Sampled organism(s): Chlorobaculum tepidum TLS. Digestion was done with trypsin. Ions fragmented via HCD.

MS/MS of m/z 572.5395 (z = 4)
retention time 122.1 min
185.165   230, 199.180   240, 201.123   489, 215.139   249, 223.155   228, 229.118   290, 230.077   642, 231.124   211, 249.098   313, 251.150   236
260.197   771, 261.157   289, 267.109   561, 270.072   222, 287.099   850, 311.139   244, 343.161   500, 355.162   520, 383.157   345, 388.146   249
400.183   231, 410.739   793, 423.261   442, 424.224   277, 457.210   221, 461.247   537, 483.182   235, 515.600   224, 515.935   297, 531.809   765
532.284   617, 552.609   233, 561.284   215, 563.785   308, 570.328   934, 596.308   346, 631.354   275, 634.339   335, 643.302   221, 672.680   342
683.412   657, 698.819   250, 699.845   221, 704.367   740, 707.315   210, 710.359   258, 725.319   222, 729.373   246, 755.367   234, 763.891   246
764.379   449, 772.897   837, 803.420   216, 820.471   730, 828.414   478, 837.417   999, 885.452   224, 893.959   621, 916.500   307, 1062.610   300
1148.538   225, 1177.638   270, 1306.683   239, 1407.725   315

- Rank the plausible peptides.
  TGNDLIEHTEDGGKHIFYIK - 99%

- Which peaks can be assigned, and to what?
  260.197 y2+, 423.261 y3+, 570.328 y4+, 683.412 y5+, 820.471 y6+, 410.739 y6++, 1062.610 y9+, 531.809 y9++, 1177.638 y10+, 1306.683 y11+, 1407.725 y12+, 704.367 y12++, 772.897 y13++, 515.600 y13+++, 837.417 y14++, 893.959 y15++, 596.308 y15+++, 710.359 y18+++, 729.373 y19+++, 388.146 b4+, 763.891 y13-H2O++, 764.379 y13-NH3++, 828.414 y14-H2O++, 885.452 y15-NH3++, 201.123 int DL-CO, 223.155 int HI-CO, 229.118 int DL, 230.077 int ND, 249.098 int EH-H2O, 251.150 int HI, 261.157 int IF, 267.109 int EH, 287.099 int GND, 311.139 int FY, 343.161 int NDL, 400.183 int GNDL, 424.224 int IFY, 483.182 int HTED, 561.284 int HIFY, 515.935 y13+++ isotope

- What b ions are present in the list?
  b4.

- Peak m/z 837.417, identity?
  What appears at m/z 837.417 is y14++, namely the last 14 residues (EHTEDGGKHIFYIK), charge 2+.

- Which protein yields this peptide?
  UPF0033 domain-containing protein (CT0847, Q8KE43), residues 57 to 76.